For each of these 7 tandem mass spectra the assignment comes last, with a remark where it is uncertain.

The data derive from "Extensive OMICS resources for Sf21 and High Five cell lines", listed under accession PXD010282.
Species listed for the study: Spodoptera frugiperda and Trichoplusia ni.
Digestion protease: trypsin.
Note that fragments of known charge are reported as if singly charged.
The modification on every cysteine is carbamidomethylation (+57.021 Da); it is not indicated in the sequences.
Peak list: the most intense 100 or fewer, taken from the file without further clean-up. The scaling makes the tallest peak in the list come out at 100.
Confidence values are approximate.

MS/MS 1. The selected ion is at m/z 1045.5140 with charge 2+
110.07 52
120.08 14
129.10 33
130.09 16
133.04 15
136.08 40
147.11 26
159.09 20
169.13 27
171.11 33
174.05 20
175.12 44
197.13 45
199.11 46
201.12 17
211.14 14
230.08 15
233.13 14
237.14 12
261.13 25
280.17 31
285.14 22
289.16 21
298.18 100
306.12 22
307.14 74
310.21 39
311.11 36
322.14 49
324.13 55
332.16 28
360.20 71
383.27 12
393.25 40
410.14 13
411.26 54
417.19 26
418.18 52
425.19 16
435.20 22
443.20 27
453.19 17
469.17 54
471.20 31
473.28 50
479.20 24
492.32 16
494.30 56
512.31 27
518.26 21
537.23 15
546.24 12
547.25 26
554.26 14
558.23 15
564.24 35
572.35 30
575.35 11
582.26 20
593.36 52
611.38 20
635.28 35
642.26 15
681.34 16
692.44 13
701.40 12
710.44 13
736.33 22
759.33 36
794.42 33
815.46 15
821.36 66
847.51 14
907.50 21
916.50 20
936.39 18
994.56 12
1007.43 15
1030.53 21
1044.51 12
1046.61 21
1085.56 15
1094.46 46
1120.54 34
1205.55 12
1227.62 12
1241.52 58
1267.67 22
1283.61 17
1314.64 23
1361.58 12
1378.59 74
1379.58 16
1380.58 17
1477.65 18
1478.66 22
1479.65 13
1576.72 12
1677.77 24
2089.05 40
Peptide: TPVLTVVHFSADWAEQCK at M+2
Conf.: 99%
Not ruled out: none
Modifications: only the fixed ones
Calculated mass: 2087.0146 Da
Order taken from the database: T1-P2
Fragment assignments: 110.07 (imm(H)); 120.08 (imm(F)); 129.10 (y1-H2O); 130.09 (y1-NH3); 133.04 (imm(C(cam))); 147.11 (y1); 159.09 (imm(W)); 169.13 (internal PV-CO); 171.11 (a2); 197.13 (internal PV); 199.11 (b2); 201.12 (internal TV); 237.14 (internal VH); 280.17 (b3-H2O); 285.14 (internal HF); 298.18 (b3); 307.14 (y2); 310.21 (internal PVL); 383.27 (a4); 393.25 (b4-H2O); 411.26 (b4); 417.19 (y3-H2O); 418.18 (y3-NH3); 435.20 (y3); 443.20 (internal HFSA); 494.30 (b5-H2O); 512.31 (b5); 546.24 (y4-H2O); 547.25 (y4-H2O iso1); 564.24 (y4); 593.36 (b6-H2O); 611.38 (b6); 635.28 (y5); 692.44 (b7-H2O); 710.44 (b7); 821.36 (y6); 936.39 (y7); 1007.43 (y8); 1044.51 (prec²⁺); 1094.46 (y9); 1241.52 (y10); 1267.67 (b12); 1378.59 (y11); 1379.58 (y11 iso1); 1380.58 (y11 iso2); 1477.65 (y12); 1478.66 (y12 iso1); 1479.65 (y12 iso2); 1576.72 (y13); 1677.77 (y14)

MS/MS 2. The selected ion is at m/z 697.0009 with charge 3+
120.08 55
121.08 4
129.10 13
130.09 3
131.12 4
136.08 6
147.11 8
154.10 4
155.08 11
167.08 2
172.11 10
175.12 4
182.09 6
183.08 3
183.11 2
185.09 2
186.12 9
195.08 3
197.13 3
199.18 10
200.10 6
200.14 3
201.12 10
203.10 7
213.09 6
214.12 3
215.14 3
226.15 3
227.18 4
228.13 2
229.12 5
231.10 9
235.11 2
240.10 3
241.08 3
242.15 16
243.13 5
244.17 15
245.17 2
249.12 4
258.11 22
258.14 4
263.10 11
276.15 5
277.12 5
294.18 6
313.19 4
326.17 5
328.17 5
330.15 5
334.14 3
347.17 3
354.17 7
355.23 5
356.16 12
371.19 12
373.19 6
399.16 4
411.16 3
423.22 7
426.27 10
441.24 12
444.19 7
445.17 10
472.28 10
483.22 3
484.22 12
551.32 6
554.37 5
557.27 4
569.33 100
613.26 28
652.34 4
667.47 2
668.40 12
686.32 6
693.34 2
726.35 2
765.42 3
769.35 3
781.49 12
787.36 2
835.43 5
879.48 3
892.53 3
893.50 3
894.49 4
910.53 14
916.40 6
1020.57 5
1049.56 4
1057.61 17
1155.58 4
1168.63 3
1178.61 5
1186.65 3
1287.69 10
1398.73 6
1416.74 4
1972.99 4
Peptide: QAFDLETEFENLKLS[+79.9663]PK
Conf.: 99%
Not ruled out: none
Modifications: phosphorylation on S15
Calculated mass: 2087.9817 Da
Error: -0.4 ppm
Order taken from the database: Q1-A2, D4-E6, T7-E8, F9-E10, N11-L12, K13-L14
Fragment assignments: 120.08 (imm(F)); 121.08 (imm(F) iso1); 129.10 (y1-H2O); 130.09 (y1-NH3); 147.11 (y1); 172.11 (a2); 182.09 (b2-H2O); 183.08 (b2-NH3); 200.10 (b2); 226.15 (y2-H2O); 244.17 (y2); 245.17 (y2 iso1); 313.19 (y3-H3PO4); 330.15 (b3-NH3); 334.14 (internal AFD); 347.17 (b3); 411.16 (y3); 426.27 (y4-H3PO4); 444.19 (b4-H2O); 445.17 (b4-NH3); 554.37 (y5-H3PO4); 557.27 (b5-H2O); 652.34 (y5); 686.32 (b6-H2O); 693.34 (y11²⁺); 781.49 (y7-H3PO4); 787.36 (b7-H2O); 879.48 (y7); 910.53 (y8-H3PO4); 916.40 (b8-H2O); 1057.61 (y9-H3PO4); 1155.58 (y9); 1186.65 (y10-H3PO4); 1287.69 (y11-H3PO4); 1416.74 (y12-H3PO4)

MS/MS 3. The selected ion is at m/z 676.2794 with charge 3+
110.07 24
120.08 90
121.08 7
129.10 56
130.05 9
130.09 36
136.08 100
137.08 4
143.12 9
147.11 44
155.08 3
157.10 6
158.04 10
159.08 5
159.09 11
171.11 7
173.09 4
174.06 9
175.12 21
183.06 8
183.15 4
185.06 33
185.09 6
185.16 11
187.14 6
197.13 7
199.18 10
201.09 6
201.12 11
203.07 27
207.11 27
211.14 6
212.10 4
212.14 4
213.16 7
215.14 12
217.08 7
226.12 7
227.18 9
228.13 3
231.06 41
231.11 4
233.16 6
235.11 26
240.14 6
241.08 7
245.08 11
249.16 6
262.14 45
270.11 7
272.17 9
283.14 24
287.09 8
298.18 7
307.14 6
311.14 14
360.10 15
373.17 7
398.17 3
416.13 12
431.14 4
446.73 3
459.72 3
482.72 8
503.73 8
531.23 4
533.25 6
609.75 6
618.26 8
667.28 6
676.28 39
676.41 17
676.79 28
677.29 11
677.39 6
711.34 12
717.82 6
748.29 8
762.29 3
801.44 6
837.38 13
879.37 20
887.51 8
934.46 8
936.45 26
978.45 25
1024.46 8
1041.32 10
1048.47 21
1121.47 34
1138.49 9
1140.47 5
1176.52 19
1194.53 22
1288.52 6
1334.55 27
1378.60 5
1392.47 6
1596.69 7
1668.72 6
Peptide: DDEAYFFDANPSLIEDK plus a calcium ion in place of two protons (+37.947 Da), site not determined
Conf.: 90%
Not ruled out: none
Fragment assignments: 120.08 (imm(F)); 121.08 (imm(F) iso1); 129.10 (y1-H2O); 130.09 (y1-NH3); 136.08 (imm(Y)); 137.08 (imm(Y) iso1); 147.11 (y1); 203.07 (a2); 231.06 (b2); 262.14 (y2); 298.18 (internal PSL); 360.10 (b3); 373.17 (y3-H2O); 431.14 (b4); 676.28 (prec³⁺); 801.44 (y7); 1041.32 (b8); 1121.47 (y10-H2O); 1392.47 (b12-H2O); 1596.69 (y13)

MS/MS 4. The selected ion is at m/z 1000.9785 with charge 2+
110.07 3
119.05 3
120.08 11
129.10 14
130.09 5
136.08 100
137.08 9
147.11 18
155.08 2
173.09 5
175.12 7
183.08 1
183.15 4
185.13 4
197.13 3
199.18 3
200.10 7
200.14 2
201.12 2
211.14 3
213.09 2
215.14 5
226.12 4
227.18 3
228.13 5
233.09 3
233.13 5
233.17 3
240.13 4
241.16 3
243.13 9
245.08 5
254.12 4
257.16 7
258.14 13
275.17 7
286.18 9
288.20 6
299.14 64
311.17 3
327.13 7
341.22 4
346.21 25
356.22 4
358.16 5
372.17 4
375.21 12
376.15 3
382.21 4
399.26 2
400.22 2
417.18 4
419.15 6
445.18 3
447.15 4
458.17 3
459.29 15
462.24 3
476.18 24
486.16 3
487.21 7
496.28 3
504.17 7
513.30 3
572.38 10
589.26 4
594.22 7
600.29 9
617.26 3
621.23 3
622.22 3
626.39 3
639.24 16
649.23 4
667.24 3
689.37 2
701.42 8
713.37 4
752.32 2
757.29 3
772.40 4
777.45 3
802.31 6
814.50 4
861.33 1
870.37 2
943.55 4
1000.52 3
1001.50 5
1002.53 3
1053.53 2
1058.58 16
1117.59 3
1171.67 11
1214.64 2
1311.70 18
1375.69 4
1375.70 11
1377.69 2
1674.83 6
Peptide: YYGGN[-17.0265]EYIDEIELLAQK
Conf.: 70%
Not ruled out: none
Fragment assignments: 129.10 (y1-H2O); 130.09 (y1-NH3); 136.08 (imm(Y)); 137.08 (imm(Y) iso1); 147.11 (y1); 185.13 (internal LA); 199.18 (internal LL-CO); 200.10 (internal AQ); 215.14 (internal EI-CO); 227.18 (internal LL); 243.13 (internal EI); 245.08 (internal DE); 257.16 (y2-H2O); 258.14 (y2-NH3); 275.17 (y2); 299.14 (a2); 327.13 (b2); 346.21 (y3); 356.22 (internal IEL); 358.16 (internal IDE); 372.17 (internal EIE); 447.15 (internal GN[-17.0265]EY); 459.29 (y4); 487.21 (internal DEIE); 572.38 (y5); 639.24 (a6); 649.23 (b6-H2O); 667.24 (b6); 701.42 (y6); 814.50 (y7); 943.55 (y8); 1058.58 (y9); 1171.67 (y10); 1674.83 (y15)

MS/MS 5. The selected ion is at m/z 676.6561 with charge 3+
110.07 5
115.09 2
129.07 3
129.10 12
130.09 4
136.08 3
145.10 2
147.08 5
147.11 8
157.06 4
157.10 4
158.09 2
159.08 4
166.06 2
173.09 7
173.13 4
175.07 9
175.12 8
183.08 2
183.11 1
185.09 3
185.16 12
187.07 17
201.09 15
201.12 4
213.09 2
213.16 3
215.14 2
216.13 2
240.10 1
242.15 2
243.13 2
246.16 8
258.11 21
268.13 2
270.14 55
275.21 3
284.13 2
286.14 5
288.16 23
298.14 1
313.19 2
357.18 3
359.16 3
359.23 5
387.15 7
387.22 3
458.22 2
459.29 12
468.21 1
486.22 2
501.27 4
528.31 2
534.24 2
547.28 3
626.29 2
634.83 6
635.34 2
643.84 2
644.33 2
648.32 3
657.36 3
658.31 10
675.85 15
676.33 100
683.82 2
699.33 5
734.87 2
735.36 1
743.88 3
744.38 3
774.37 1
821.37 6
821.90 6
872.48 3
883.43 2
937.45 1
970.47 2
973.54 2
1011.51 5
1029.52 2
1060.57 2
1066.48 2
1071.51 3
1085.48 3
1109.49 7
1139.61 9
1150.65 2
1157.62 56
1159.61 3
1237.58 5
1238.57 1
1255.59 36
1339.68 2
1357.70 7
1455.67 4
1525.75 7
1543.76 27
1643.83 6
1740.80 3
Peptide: SSLVGEAEPSTSKES[+79.9663]PSKK
Conf.: 99%
Not ruled out: none
Modifications: phosphorylation on S15
Calculated mass: 2026.9460 Da
Error: +0.2 ppm
Order taken from the database: G5-E6, P9-S10, K13-E14, P16-S17
Fragment assignments: 129.10 (y1-H2O); 130.09 (y1-NH3); 147.08 (a2); 147.11 (y1); 157.06 (b2-H2O); 157.10 (internal VG); 159.08 (internal GE-CO); 173.09 (internal EA-CO); 173.13 (internal SL-CO); 175.07 (b2); 183.08 (internal EA-H2O); 183.11 (internal SL-H2O); 185.09 (internal PS); 185.16 (internal LV-CO); 187.07 (internal GE); 201.09 (internal EA); 201.12 (internal SL); 213.16 (internal LV); 216.13 (internal SK); 240.10 (internal GEA-H2O); 258.11 (internal GEA); 268.13 (internal VGE-H2O); 270.14 (b3-H2O); 275.21 (y2); 286.14 (internal VGE); 288.16 (b3); 298.14 (internal AEP); 313.19 (internal PSK); 357.18 (internal VGEA); 359.23 (a4); 387.15 (internal GEAE); 387.22 (b4); 459.29 (y4); 501.27 (internal PSTSK); 528.31 (y5-H3PO4); 626.29 (y5); 643.84 (y12-H3PO4²⁺); 644.33 (b7); 657.36 (y6-H3PO4); 683.82 (y12-H2O²⁺); 743.88 (y14-H3PO4²⁺); 821.37 (y15²⁺); 872.48 (y8-H3PO4); 883.43 (y7); 970.47 (y8); 973.54 (y9-H3PO4); 1060.57 (y10-H3PO4); 1071.51 (y9); 1157.62 (y11-H3PO4); 1237.58 (y11-H2O); 1238.57 (y11-NH3); 1255.59 (y11); 1357.70 (y13-H3PO4); 1455.67 (y13); 1543.76 (y15-H3PO4); 1740.80 (y16)

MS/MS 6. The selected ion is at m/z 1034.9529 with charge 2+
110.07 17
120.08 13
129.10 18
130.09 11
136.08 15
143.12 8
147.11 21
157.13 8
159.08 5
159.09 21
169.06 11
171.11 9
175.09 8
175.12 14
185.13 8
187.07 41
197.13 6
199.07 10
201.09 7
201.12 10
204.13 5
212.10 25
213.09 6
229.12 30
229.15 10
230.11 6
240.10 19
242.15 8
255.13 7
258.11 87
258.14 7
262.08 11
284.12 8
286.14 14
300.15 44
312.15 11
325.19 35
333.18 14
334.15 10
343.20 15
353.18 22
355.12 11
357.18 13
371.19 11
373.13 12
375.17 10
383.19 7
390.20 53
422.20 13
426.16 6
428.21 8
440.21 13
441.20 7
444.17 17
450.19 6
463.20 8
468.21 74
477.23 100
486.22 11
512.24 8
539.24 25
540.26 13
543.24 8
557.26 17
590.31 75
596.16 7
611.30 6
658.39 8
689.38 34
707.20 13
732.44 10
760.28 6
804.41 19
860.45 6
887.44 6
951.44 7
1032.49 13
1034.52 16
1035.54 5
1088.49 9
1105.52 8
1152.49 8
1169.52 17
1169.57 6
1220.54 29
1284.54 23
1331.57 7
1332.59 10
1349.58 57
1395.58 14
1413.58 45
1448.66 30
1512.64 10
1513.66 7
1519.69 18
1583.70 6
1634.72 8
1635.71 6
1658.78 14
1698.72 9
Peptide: EGALDAVEDW[+31.9898]M[+15.9949]DVLSGGEK
Conf.: 90%
Not ruled out: none
Modifications: dioxidation on W10 and oxidation on M11
Calculated mass: 2067.8943 Da
Error: -1.5 ppm
Order taken from the database: E1-G2, G17-E18
Fragment assignments: 129.10 (y1-H2O); 130.09 (y1-NH3); 143.12 (internal AV-CO); 147.11 (y1); 157.13 (internal AL-CO); 159.08 (a2); 159.09 (imm(W)); 169.06 (b2-H2O); 171.11 (internal AV); 185.13 (internal AL); 187.07 (b2); 201.12 (internal LS); 229.12 (internal LD); 230.11 (a3); 240.10 (b3-H2O); 242.15 (internal GAL); 258.11 (b3); 258.14 (y2-H2O); 286.14 (internal DAV); 300.15 (internal ALD); 333.18 (y3); 343.20 (a4); 353.18 (b4-H2O); 357.18 (internal GALD); 371.19 (b4); 390.20 (y4); 468.21 (b5-H2O); 477.23 (y5); 486.22 (b5); 539.24 (b6-H2O); 557.26 (b6); 590.31 (y6); 596.16 (internal DW[+31.9898]M[+15.9949]D); 689.38 (y7); 804.41 (y8); 887.44 (y9-CH4SO); 951.44 (y9); 1105.52 (y10-CH4SO); 1152.49 (y10-NH3); 1169.52 (y10); 1220.54 (y11-CH4SO); 1284.54 (y11); 1349.58 (y12-CH4SO); 1395.58 (y12-H2O); 1413.58 (y12); 1448.66 (y13-CH4SO); 1512.64 (y13); 1513.66 (y13 iso1); 1519.69 (y14-CH4SO); 1583.70 (y14); 1634.72 (y15-CH4SO); 1698.72 (y15)

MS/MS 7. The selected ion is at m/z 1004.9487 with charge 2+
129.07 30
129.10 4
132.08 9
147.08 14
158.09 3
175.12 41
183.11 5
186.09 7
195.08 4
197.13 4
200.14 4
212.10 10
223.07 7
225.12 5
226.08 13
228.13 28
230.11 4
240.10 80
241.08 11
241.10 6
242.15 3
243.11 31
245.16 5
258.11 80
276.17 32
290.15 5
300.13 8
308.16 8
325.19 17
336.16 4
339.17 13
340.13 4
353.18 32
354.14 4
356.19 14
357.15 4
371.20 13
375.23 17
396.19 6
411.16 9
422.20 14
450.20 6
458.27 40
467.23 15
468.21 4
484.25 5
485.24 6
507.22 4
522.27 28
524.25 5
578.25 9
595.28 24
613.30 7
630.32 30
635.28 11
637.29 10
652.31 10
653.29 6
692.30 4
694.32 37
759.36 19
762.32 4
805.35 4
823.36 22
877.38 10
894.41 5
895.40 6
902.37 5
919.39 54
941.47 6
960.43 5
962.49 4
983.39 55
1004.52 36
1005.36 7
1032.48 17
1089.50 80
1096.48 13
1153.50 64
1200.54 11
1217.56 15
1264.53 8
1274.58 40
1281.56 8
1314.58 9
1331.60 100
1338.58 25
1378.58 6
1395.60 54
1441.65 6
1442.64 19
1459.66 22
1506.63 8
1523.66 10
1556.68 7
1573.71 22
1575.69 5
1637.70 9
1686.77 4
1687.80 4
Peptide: EQLNQGGQGLCEGDM[+15.9949]VTR at M+1
Conf.: 99%
Not ruled out: none
Modifications: oxidation on M15
Calculated mass: 2006.8786 Da
Order taken from the database: E1-Q2
Fragment assignments: 158.09 (y1-NH3); 175.12 (y1); 186.09 (internal QG); 200.14 (internal LN-CO); 228.13 (internal LN); 230.11 (a2); 240.10 (b2-H2O); 241.08 (b2-NH3); 242.15 (internal QL); 243.11 (internal NQ); 258.11 (b2); 276.17 (y2); 300.13 (internal NQG); 353.18 (b3-H2O); 356.19 (internal QLN); 357.15 (internal NQGG); 371.20 (b3); 375.23 (y3); 458.27 (y4-CH4SO); 467.23 (b4-H2O); 468.21 (b4-NH3); 484.25 (internal QLNQ); 485.24 (b4); 522.27 (y4); 595.28 (b5-H2O); 613.30 (b5); 630.32 (y6-CH4SO); 637.29 (y5); 652.31 (b6-H2O); 653.29 (b6-NH3); 694.32 (y6); 759.36 (y7-CH4SO); 805.35 (y7-H2O); 823.36 (y7); 894.41 (b9-H2O); 895.40 (b9-NH3); 919.39 (y8-CH4SO); 983.39 (y8); 1032.48 (y9-CH4SO); 1089.50 (y10-CH4SO); 1096.48 (y9); 1153.50 (y10); 1217.56 (y11-CH4SO); 1264.53 (y11-NH3); 1274.58 (y12-CH4SO); 1281.56 (y11); 1314.58 (b12); 1331.60 (y13-CH4SO); 1338.58 (y12); 1378.58 (y13-NH3); 1395.60 (y13); 1459.66 (y14-CH4SO); 1506.63 (y14-NH3); 1523.66 (y14); 1573.71 (y15-CH4SO); 1637.70 (y15)